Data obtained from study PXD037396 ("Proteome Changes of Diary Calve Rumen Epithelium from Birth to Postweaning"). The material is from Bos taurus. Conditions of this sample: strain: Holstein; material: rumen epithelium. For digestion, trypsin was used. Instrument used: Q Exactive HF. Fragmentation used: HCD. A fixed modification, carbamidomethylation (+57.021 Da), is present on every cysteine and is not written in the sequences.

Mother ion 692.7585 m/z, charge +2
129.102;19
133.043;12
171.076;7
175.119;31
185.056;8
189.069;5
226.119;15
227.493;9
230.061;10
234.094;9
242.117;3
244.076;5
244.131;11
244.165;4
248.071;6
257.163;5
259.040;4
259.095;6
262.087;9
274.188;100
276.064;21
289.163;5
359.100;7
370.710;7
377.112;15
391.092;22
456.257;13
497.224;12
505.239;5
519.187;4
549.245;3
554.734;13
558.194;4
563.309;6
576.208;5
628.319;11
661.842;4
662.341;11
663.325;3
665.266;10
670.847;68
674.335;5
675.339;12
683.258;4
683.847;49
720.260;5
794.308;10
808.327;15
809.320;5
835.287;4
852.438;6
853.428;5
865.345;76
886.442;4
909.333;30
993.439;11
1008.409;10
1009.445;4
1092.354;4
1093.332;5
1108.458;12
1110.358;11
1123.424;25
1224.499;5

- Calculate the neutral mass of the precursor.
  A neutral mass of 1383.502 Da follows from (m/z − 1.00728) × 2.

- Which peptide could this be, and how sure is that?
  CTDVDECSENR
Estimated probability: 0.99

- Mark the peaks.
  175.12 (y1); 909.33 (y7); 1123.42 (y9); 377.11 (b3); 133.04 (a1); 794.31 (y6); 665.27 (y5); 1008.41 (y8); 234.09 (a2); 262.09 (b2); 359.10 (b3-H2O); 1224.50 (y10); 289.16 (y2); 505.24 (y4); 244.08 (b2-H2O); 720.26 (b6)

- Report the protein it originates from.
  Nidogen-2 (NID2, A7E306), residues 899 to 909.

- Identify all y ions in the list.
  y1, y2, y4, y5, y6, y7, y8, y9 and y10.

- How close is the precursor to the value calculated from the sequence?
  Error -0.5 ppm vs. calculated m/z 692.7588.

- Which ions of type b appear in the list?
  b2, b3 and b6.